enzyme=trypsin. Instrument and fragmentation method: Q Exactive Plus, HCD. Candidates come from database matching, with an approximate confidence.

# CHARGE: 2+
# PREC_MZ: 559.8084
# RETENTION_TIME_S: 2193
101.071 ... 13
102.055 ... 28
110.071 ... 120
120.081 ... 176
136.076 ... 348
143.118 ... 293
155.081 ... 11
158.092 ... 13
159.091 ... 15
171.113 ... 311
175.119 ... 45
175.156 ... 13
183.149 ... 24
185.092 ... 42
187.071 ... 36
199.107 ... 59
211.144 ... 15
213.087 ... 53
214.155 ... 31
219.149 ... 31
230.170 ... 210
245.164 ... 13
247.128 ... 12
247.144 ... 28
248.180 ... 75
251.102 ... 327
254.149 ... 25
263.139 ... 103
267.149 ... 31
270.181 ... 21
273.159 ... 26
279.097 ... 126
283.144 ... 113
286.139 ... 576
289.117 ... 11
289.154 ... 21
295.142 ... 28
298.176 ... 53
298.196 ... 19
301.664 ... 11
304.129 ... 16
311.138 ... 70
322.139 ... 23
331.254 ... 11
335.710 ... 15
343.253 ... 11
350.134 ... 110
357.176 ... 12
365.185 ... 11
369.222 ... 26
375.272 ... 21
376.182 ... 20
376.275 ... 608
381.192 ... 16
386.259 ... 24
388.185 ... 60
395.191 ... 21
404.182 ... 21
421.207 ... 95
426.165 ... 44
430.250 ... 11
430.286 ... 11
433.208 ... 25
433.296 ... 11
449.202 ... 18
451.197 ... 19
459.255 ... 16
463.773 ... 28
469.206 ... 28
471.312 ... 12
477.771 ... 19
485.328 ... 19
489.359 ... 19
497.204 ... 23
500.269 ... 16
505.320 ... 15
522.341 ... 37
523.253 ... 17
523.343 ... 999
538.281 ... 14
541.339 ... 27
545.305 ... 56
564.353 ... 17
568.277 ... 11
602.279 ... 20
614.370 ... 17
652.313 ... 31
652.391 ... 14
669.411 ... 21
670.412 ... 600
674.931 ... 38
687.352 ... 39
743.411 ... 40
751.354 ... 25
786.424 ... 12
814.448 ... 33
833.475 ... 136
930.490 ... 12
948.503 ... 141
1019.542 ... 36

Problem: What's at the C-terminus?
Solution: The residue is lysine (K).

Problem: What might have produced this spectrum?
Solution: VADYFFK(tmt)
Certainty: firm, 99%
Alternatives: none in contention

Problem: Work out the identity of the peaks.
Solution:
- 376.275: y1
- 523.343: y2
- 670.412: y3
- 833.475: y4
- 948.503: y5
- 1019.542: y6
- 171.113: b2
- 286.139: b3
- 449.202: b4
- 930.490: y5-H2O
- 143.118: a2
- 421.207: a4
- 187.071: int. AD
- 251.102: int. DY-CO
- 267.149: int. FF-CO
- 279.097: int. DY
- 283.144: int. YF-CO
- 295.142: int. FF
- 311.138: int. YF
- 350.134: int. ADY
- 426.165: int. DYF
- 497.204: int. ADYF
- 120.081: immonium F
- 136.076: immonium Y
- 230.170: cleaved tag

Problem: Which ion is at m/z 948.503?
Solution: At m/z 948.503 the ion is y5, which denotes the last 5 residues (DYFFK), charge 1+.

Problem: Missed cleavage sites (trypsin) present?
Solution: No missed cleavages.

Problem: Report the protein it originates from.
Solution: Response regulator (DQK91_04805, A0A6P1ZK73), residues 100 to 106.